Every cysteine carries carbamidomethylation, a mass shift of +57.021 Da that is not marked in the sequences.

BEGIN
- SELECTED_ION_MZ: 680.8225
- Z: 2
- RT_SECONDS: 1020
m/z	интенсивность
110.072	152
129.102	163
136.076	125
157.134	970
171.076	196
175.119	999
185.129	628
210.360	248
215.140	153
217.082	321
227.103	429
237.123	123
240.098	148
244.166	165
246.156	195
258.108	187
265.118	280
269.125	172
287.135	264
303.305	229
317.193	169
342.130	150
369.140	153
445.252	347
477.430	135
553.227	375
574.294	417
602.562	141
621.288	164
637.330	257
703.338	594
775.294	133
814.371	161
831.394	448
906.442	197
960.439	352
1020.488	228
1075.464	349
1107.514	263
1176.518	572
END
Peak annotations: 175.12 -> y1; 246.16 -> y2; 317.19 -> y3; 445.25 -> y4; 574.29 -> y5; 703.34 -> y6; 831.39 -> y7; 960.44 -> y8; 1075.46 -> y9; 1176.52 -> y10; 185.13 -> b2; 814.37 -> y7-NH3; 157.13 -> a2; 215.14 -> internal LT; 217.08 -> internal TD; 240.10 -> internal EQ-H2O; 258.11 -> internal EQ
Best match: ALTDEQEEQAAR
Match confidence: near certain
Elemental formula: C54H89N17O24
Calculated monoisotopic mass: 1359.6266 Da
Precursor error: +2.8 ppm
Cleavages seen: 10 of 11
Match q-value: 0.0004
Precursor neutral mass: 1359.630 Da
Order not shown by the fragments: A1-L2

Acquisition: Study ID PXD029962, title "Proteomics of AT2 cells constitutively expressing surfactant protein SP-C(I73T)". Organism of origin: Mus musculus. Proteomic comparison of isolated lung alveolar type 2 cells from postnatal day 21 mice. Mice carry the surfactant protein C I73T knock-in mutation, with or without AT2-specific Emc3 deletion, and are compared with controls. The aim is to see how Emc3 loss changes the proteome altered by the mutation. Sample conditions: strain: C57BL/6J; material: isolated lung alveolar type 2 cells; genotype: Sftpc I73T knock-in with Emc3 deletion in AT2 cells (I73T/CreERT;Emc3 flox/flox). Enzyme used for proteolysis: trypsin. Recorded with HCD fragmentation (instrument: Q Exactive HF).